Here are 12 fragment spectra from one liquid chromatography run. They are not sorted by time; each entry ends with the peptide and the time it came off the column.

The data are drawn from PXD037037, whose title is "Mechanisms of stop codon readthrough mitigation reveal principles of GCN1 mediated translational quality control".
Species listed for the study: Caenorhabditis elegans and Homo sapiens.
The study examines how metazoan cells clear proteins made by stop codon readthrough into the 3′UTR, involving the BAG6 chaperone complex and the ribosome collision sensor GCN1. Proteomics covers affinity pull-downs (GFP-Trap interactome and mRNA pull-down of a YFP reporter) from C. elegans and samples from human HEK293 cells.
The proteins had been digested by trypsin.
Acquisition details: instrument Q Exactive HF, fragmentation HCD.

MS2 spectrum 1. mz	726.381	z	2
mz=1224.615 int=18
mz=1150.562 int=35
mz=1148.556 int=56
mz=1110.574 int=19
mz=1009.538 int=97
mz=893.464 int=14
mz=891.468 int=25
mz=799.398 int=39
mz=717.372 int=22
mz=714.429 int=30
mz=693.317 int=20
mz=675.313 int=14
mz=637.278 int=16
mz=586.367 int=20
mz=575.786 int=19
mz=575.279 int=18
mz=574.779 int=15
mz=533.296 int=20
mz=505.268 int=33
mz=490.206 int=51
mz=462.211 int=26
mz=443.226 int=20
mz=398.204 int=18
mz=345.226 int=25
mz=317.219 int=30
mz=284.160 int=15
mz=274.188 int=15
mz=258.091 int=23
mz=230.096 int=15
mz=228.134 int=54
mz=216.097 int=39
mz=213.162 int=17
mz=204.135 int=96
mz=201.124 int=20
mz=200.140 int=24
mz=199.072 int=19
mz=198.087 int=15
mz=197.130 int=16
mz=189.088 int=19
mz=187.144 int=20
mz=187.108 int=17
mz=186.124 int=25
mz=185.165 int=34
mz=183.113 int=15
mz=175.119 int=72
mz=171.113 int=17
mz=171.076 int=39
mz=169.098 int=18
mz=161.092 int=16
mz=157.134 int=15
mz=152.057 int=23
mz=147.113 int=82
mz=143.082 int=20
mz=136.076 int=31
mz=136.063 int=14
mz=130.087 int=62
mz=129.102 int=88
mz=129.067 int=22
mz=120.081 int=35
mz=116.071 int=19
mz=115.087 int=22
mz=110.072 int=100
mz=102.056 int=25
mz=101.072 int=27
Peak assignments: {"147.11": "y1 +K", "204.14": "y2 +G", "317.22": "y3 +L", "533.30": "y5 +SE", "799.40": "y7 +HE", "1009.54": "y9 +PL", "505.27": "y9(2+)", "1110.57": "y10 +T", "1224.62": "y11 +N", "228.13": "b3 +GGL", "443.23": "b5 +NT", "129.10": "y1-18", "130.09": "y1-17", "186.12": "y2-18", "187.11": "y2-17", "200.14": "a3", "717.37": "p-18(2+)", "693.32": "int. PLHESE", "102.06": "E immonium", "110.07": "H immonium"}
Peptide call: GGLNTPLHESELGK
P(correct): 0.99
Elution time: 67.4 minutes

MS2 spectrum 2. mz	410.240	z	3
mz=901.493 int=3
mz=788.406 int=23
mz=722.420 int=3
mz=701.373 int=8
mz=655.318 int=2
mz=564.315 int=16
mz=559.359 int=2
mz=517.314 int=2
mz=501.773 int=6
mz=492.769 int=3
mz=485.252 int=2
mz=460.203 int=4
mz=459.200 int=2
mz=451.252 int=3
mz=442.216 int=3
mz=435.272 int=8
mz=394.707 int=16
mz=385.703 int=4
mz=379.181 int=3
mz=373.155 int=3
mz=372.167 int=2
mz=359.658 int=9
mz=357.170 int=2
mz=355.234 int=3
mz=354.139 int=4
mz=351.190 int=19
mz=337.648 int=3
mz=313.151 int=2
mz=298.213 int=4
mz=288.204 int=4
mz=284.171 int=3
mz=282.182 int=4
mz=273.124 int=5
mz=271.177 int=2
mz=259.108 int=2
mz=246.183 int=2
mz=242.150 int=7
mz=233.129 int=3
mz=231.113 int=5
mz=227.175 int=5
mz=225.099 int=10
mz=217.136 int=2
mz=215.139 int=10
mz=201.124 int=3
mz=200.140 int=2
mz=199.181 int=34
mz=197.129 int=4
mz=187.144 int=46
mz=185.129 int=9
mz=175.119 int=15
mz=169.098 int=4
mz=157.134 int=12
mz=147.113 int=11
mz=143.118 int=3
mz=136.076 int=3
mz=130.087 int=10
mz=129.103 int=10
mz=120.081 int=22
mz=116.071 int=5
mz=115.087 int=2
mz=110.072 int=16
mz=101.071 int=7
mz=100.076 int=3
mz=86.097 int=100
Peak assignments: {"175.12": "y1 +R", "288.20": "y2 +L", "435.27": "y3 +F", "564.32": "y4 +E", "701.37": "y5 +H", "351.19": "y5(2+)", "788.41": "y6 +S", "394.71": "y6(2+)", "901.49": "y7 +L", "451.25": "y7(2+)", "501.77": "y8(2+) +T", "227.18": "b2 +LI", "271.18": "y2-17", "385.70": "y6-18(2+)", "492.77": "y8-18(2+)", "199.18": "a2", "187.14": "int. IT-28", "197.13": "int. IT-18", "201.12": "int. LS", "215.14": "int. IT", "225.10": "int. SH", "354.14": "int. SHE", "86.10": "L/I immonium", "110.07": "H immonium", "120.08": "F immonium"}
Peptide call: LITLSHEFLR
P(correct): 0.99
Elution time: 104.3 minutes

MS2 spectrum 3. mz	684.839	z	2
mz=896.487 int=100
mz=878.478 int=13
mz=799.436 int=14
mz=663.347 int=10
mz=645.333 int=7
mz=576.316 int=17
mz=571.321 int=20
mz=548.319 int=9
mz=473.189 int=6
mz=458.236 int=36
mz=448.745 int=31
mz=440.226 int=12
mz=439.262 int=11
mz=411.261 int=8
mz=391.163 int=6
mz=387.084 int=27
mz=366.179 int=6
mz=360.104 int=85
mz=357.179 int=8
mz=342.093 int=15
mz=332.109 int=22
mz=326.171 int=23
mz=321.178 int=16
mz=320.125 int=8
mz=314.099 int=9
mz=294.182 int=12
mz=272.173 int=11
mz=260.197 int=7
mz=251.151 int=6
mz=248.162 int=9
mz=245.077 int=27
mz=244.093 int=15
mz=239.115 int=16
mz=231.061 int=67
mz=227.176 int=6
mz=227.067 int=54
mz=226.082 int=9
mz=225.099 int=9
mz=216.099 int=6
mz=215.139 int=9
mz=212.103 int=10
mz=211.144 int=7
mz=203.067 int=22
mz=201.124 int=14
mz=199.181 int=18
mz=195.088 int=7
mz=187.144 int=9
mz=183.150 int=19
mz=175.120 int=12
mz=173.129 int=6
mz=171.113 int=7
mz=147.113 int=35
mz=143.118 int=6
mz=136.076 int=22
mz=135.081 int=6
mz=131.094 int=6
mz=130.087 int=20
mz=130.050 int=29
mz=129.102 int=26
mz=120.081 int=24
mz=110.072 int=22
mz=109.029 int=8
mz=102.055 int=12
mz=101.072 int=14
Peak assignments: {"147.11": "y1 +K", "321.18": "y3 +SS", "458.24": "y4 +H", "571.32": "y5 +I", "799.44": "y7 +ID", "896.49": "y8 +P", "448.75": "y8(2+)", "130.05": "b1 +[Acetyl]-S", "245.08": "b2 +D", "360.10": "b3 +D", "473.19": "b4 +L", "129.10": "y1-18", "130.09": "y1-17", "440.23": "y4-18", "878.48": "y8-18", "227.07": "b2-18", "342.09": "b3-18", "102.06": "a1", "332.11": "a3", "183.15": "int. LP-28", "203.07": "int. DD-28", "211.14": "int. LP", "225.10": "int. HS", "231.06": "int. DD", "251.15": "int. IH", "326.17": "int. DLP", "366.18": "int. DIH", "576.32": "int. PIDIH", "663.35": "int. PIDIHS", "110.07": "H immonium"}
Peptide call: [Acetyl]-SDDLPIDIHSSK
P(correct): 0.99
Elution time: 99.1 minutes

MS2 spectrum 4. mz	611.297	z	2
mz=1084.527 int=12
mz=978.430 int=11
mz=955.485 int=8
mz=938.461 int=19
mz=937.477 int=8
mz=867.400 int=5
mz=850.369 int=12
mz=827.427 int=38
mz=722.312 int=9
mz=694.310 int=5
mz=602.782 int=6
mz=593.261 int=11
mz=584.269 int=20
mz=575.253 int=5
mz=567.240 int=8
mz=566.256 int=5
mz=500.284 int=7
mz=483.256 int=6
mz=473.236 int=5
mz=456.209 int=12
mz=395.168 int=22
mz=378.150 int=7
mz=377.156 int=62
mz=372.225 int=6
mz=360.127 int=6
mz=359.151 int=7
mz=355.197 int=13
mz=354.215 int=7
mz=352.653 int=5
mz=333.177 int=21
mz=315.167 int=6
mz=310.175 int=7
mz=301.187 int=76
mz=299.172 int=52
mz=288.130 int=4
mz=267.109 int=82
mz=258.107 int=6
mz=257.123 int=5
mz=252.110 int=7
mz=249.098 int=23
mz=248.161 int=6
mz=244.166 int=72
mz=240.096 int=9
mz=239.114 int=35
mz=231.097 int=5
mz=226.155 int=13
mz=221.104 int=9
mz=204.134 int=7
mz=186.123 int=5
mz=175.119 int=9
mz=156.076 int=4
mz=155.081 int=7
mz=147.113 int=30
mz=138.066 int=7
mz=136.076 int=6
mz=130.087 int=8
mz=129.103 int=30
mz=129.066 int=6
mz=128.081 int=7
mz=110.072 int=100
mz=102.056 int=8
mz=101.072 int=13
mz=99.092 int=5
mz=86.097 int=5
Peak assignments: {"147.11": "y1 +K", "244.17": "y2 +P", "372.23": "y3 +Q", "500.28": "y4 +Q", "315.17": "y5(2+) +E", "827.43": "y7 +PT", "955.49": "y8 +Q", "1084.53": "y9 +E", "267.11": "b2 +HE", "395.17": "b3 +Q", "722.31": "b6 +PTE", "850.37": "b7 +Q", "978.43": "b8 +Q", "129.10": "y1-18", "130.09": "y1-17", "226.16": "y2-18", "354.22": "y3-18", "355.20": "y3-17", "483.26": "y4-17", "937.48": "y8-18", "938.46": "y8-17", "249.10": "b2-18", "377.16": "b3-18", "575.25": "b5-18", "288.13": "b5-18(2+)", "352.65": "b6-18(2+)", "239.11": "a2", "602.78": "p-17(2+)", "231.10": "int. TE", "240.10": "int. EQ-18", "257.12": "int. QQ", "258.11": "int. EQ", "456.21": "int. EQPT", "584.27": "int. PTEQQ", "101.07": "Q immonium", "102.06": "E immonium", "110.07": "H immonium"}
Peptide call: HEQPTEQQPK
P(correct): 0.99
Elution time: 10.1 minutes

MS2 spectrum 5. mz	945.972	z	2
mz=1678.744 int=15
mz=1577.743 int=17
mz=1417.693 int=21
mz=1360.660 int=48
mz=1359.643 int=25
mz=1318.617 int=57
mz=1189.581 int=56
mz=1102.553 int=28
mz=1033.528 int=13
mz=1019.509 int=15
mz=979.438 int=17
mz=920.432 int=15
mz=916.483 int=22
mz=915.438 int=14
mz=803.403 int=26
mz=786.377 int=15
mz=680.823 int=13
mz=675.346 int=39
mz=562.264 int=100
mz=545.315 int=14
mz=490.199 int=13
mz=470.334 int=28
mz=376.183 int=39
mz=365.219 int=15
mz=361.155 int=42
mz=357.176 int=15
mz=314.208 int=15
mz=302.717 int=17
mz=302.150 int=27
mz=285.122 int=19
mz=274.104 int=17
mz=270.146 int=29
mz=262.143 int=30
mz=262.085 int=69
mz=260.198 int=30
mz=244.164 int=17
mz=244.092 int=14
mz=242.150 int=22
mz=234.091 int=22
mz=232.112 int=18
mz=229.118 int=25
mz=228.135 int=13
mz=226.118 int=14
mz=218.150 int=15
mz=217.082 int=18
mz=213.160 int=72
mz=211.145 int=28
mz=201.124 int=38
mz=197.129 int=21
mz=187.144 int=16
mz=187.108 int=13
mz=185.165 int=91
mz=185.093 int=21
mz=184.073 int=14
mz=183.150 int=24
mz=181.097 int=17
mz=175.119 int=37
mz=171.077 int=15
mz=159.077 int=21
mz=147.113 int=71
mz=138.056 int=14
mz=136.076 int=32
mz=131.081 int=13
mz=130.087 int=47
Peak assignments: {"147.11": "y1 +K", "262.14": "y2 +D", "376.18": "y3 +N", "562.26": "y4 +W", "675.35": "y5 +I", "803.40": "y6 +Q", "916.48": "y7 +L", "1102.55": "y9 +GE", "1189.58": "y10 +S", "1318.62": "y11 +E", "1417.69": "y12 +V", "1577.74": "y13 +C[Carbamidomethyl]", "213.16": "b2 +IV", "314.21": "b3 +T", "130.09": "y1-17", "786.38": "y6-17", "185.17": "a2", "201.12": "int. VT", "217.08": "int. ES", "229.12": "int. VE", "234.09": "int. TC[Carbamidomethyl]-28", "242.15": "int. LQ", "262.09": "int. TC[Carbamidomethyl]", "274.10": "int. ESG", "361.16": "int. VTC[Carbamidomethyl]", "490.20": "int. TC[Carbamidomethyl]VE"}
Peptide call: IVTC[Carbamidomethyl]VESGELQIWNDK
P(correct): 0.99
Elution time: 127.0 minutes

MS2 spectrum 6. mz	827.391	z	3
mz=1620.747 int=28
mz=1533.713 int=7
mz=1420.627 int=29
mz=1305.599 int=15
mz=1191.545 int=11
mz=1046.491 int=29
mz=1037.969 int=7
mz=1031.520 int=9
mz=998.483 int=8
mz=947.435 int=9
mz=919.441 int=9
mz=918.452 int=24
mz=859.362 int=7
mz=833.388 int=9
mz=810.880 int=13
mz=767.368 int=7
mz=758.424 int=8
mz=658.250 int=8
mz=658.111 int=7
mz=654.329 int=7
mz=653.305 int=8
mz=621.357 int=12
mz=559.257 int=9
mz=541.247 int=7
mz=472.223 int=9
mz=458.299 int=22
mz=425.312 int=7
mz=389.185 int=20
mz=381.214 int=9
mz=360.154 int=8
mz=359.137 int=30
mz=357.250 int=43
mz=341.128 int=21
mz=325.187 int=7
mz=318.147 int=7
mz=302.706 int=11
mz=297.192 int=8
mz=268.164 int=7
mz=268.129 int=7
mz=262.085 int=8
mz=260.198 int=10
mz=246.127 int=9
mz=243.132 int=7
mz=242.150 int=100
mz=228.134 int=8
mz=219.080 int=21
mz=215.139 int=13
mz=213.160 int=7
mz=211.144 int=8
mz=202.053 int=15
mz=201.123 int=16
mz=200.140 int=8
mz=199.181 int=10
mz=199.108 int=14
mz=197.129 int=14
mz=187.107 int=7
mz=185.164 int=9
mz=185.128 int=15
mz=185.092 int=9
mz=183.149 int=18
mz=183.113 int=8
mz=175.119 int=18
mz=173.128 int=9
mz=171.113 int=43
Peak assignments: {"260.20": "y2 +LK", "357.25": "y3 +P", "458.30": "y4 +T", "621.36": "y5 +Y", "758.42": "y6 +H", "918.45": "y7 +C[Carbamidomethyl]", "1031.52": "y8 +I", "1191.55": "y9 +C[Carbamidomethyl]", "1305.60": "y10 +N", "653.31": "y10(2+)", "1420.63": "y11 +D", "1533.71": "y12 +I", "767.37": "y12(2+)", "1620.75": "y13 +S", "810.88": "y13(2+)", "1046.49": "y17(2+)", "171.11": "b2 +GI", "242.15": "b3 +A", "389.19": "b4 +M[Oxidation]", "947.44": "b9", "1037.97": "y17-17(2+)", "325.19": "b4-64", "919.44": "a9", "173.13": "int. IS-28", "183.11": "int. IS-18", "183.15": "int. PL-28", "185.13": "int. IA", "199.11": "int. PT", "201.12": "int. IS", "211.14": "int. PL", "219.08": "int. AM[Oxidation]", "262.09": "int. TC[Carbamidomethyl]", "341.13": "int. PTC[Carbamidomethyl]-18", "359.14": "int. PTC[Carbamidomethyl]", "472.22": "int. PTC[Carbamidomethyl]I", "559.26": "int. PTC[Carbamidomethyl]IS"}
Peptide call: GIAM[Oxidation]PTC[Carbamidomethyl]ISIDNC[Carbamidomethyl]IC[Carbamidomethyl]HYTPLK
P(correct): 0.99
Elution time: 130.3 minutes

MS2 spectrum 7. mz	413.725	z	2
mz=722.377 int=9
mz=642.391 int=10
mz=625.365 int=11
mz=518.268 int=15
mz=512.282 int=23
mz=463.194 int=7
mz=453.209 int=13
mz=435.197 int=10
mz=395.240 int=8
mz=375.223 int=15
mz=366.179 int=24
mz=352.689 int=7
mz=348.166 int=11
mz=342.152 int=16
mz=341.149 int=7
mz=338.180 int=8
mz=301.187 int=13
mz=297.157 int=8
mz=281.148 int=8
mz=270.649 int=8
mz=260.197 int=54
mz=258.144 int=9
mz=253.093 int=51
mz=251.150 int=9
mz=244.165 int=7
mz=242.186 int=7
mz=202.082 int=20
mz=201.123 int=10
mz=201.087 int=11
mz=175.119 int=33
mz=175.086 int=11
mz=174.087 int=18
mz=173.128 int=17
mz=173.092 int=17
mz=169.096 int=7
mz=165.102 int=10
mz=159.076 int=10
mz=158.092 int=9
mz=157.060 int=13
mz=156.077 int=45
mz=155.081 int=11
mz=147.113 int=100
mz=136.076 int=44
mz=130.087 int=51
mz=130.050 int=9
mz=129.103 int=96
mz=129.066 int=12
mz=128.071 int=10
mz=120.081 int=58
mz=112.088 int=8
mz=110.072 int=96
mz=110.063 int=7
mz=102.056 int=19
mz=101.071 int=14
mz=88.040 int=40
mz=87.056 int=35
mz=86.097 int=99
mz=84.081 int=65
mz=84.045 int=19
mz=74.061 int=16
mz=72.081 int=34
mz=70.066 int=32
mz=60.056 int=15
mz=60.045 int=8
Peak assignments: {"147.11": "y1 +K", "260.20": "y2 +L", "375.22": "y3 +D", "512.28": "y4 +H", "625.37": "y5 +L", "202.08": "b2 +NS", "129.10": "y1-18", "130.09": "y1-17", "242.19": "y2-18", "297.16": "b3-18", "435.20": "b4-17", "87.06": "a1", "174.09": "a2", "338.18": "int. SLH", "366.18": "int. LHD", "453.21": "int. SLHD", "60.05": "S immonium", "84.08": "K-17 immonium", "86.10": "L/I immonium", "88.04": "D immonium", "110.07": "H immonium"}
Peptide call: NSLHDLK
P(correct): 0.99
Elution time: 15.9 minutes

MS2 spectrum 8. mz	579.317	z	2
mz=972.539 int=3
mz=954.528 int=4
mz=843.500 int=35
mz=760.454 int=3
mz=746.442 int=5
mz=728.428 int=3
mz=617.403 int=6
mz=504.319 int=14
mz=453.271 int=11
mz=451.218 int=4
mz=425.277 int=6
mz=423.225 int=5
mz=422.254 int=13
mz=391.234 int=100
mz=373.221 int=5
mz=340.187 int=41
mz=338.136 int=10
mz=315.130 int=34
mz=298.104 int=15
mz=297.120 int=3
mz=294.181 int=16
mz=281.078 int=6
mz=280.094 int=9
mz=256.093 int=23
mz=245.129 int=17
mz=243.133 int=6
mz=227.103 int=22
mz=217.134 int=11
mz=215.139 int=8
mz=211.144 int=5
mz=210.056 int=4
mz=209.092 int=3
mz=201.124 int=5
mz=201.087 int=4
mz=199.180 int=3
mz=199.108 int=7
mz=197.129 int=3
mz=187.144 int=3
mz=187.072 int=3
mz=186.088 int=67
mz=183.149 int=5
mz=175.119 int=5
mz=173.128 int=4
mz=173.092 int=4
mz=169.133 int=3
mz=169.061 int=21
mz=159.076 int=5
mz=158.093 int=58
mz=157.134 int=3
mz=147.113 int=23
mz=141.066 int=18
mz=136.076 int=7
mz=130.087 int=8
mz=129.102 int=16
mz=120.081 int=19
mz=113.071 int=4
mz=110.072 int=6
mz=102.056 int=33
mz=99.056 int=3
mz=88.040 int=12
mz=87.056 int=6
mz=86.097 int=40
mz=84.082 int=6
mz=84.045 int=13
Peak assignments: {"147.11": "y1 +K", "294.18": "y2 +F", "391.23": "y3 +P", "504.32": "y4 +L", "617.40": "y5 +L", "746.44": "y6 +E", "843.50": "y7 +P", "422.25": "y7(2+)", "972.54": "y8 +E", "186.09": "b2 +NA", "315.13": "b3 +E", "129.10": "y1-18", "130.09": "y1-17", "373.22": "y3-18", "954.53": "y8-18", "169.06": "b2-17", "297.12": "b3-18", "298.10": "b3-17", "87.06": "a1", "158.09": "a2", "173.09": "int. AE-28", "183.15": "int. LP-28", "199.11": "int. EP-28", "201.09": "int. AE", "209.09": "int. EP-18", "211.14": "int. LP", "215.14": "int. EL-28", "217.13": "int. PF-28", "227.10": "int. EP", "243.13": "int. EL", "245.13": "int. PF", "340.19": "int. PEL", "453.27": "int. PELL", "84.05": "E-18 immonium", "84.08": "K-17 immonium", "86.10": "L/I immonium", "102.06": "E immonium", "120.08": "F immonium"}
Peptide call: NAEPELLPFK
P(correct): 0.99
Elution time: 116.2 minutes

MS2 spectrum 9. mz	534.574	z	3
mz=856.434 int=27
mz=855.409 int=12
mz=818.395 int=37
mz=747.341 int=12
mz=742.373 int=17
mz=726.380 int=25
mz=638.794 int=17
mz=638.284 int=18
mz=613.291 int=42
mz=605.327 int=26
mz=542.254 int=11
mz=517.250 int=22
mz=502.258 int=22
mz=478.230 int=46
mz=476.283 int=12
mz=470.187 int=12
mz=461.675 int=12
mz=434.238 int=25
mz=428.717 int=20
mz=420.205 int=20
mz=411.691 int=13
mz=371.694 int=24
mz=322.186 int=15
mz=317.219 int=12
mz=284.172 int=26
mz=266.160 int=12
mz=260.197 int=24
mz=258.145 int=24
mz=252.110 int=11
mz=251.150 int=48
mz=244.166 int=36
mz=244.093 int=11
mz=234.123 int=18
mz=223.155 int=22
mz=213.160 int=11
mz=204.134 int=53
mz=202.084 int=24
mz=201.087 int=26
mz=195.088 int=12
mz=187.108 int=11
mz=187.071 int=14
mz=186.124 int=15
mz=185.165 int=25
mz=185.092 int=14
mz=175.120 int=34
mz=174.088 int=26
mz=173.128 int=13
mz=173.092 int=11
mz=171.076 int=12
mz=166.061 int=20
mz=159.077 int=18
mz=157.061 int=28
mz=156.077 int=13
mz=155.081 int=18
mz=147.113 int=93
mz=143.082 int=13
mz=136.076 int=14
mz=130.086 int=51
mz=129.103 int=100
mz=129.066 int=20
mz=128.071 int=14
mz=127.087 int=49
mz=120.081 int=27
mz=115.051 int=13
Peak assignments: {"147.11": "y1 +K", "284.17": "y2 +H", "542.25": "y4 +EE", "613.29": "y5 +A", "726.38": "y6 +I", "855.41": "y7 +E", "202.08": "b2 +NS", "129.10": "y1-18", "130.09": "y1-17", "266.16": "y2-18", "174.09": "a2"}
Peptide call: NSGENSSAEIAEEHK
P(correct): 0.99
Elution time: 22.9 minutes

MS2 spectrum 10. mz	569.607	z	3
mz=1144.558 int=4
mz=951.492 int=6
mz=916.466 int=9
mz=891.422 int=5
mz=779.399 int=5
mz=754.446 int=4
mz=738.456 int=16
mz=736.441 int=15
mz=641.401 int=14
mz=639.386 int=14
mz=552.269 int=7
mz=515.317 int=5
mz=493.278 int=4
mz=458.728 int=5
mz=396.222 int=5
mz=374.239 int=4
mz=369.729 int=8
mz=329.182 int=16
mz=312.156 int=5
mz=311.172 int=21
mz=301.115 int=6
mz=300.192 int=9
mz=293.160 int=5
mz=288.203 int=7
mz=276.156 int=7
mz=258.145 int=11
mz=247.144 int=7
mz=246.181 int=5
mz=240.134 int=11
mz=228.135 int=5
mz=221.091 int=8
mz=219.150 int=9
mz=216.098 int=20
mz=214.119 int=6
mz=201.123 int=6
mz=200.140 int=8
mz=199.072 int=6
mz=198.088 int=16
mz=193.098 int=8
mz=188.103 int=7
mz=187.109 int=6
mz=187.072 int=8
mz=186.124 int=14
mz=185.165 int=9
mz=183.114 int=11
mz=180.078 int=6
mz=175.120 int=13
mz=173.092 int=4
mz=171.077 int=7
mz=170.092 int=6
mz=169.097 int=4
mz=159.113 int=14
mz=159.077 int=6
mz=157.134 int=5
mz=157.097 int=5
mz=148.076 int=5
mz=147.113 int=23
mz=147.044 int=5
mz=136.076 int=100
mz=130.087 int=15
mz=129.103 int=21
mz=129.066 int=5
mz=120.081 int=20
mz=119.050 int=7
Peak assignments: {"147.11": "y1 +K", "276.16": "y2 +E", "552.27": "y4 +FE", "779.40": "y6 +QV", "916.47": "y7 +H", "458.73": "y7(2+)", "1144.56": "y9 +EV", "221.09": "b2 +YG", "129.10": "y1-18", "130.09": "y1-17", "258.15": "y2-18", "193.10": "a2", "301.12": "int. GEN", "120.08": "F immonium", "136.08": "Y immonium"}
Peptide call: YGENVEVHQVFEEK
P(correct): 0.99
Elution time: 76.8 minutes

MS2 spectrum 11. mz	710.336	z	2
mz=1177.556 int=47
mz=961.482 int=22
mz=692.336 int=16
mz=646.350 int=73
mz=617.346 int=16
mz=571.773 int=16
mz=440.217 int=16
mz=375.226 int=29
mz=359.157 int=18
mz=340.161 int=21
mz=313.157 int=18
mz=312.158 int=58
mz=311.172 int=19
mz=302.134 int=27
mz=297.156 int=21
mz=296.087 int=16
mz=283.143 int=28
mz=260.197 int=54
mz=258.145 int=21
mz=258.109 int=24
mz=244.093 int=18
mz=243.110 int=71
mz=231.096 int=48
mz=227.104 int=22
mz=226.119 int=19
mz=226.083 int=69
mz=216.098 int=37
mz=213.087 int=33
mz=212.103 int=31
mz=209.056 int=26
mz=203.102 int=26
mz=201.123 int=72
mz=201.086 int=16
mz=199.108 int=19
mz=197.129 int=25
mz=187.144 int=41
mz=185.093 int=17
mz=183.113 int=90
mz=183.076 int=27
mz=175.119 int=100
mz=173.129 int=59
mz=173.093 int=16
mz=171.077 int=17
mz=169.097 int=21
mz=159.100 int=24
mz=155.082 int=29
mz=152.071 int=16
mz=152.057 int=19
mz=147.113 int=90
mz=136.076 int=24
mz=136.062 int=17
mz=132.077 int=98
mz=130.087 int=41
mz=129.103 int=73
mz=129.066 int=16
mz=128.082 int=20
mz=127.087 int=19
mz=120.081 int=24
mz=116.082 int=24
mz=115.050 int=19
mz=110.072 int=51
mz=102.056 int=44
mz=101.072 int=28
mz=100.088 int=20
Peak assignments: {"147.11": "y1 +K", "260.20": "y2 +L", "375.23": "y3 +D", "617.35": "y5 +EI", "961.48": "y8 +TNE", "1177.56": "y10 +SE", "243.11": "b2 +NQ", "129.10": "y1-18", "130.09": "y1-17", "226.08": "b2-17", "101.07": "Q immonium", "102.06": "E immonium"}
Peptide call: NQSETNEEIDLK
P(correct): 0.99
Elution time: 51.3 minutes

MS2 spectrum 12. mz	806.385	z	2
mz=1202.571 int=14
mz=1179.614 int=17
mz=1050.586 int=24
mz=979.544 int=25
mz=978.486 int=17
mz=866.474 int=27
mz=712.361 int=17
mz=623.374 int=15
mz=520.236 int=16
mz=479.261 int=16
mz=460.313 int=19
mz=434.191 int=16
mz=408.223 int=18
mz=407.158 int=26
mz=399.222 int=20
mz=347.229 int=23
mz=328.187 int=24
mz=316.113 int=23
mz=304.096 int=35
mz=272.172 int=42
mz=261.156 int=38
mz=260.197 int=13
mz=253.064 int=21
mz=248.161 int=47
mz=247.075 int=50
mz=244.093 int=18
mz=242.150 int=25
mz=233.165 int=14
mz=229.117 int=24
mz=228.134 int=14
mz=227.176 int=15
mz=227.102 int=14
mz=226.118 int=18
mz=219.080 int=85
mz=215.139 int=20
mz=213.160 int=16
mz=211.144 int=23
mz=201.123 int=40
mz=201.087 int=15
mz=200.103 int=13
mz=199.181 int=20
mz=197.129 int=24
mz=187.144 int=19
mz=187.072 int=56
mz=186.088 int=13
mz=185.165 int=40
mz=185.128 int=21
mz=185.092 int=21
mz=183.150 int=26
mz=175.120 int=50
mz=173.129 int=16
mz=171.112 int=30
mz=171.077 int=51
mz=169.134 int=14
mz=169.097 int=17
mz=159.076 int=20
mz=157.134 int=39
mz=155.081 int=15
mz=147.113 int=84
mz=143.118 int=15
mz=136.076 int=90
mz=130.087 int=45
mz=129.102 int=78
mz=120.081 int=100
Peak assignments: {"147.11": "y1 +K", "248.16": "y2 +T", "347.23": "y3 +V", "460.31": "y4 +L", "623.37": "y5 +Y", "866.47": "y7 +NE", "979.54": "y8 +L", "1050.59": "y9 +A", "1179.61": "y10 +E", "247.08": "b2 +DM", "304.10": "b3 +G", "129.10": "y1-18", "130.09": "y1-17", "219.08": "a2", "316.11": "int. GEE", "407.16": "int. NEY", "136.08": "Y immonium"}
Peptide call: DMGEEALNEYLVTK
P(correct): 0.99
Elution time: 127.0 minutes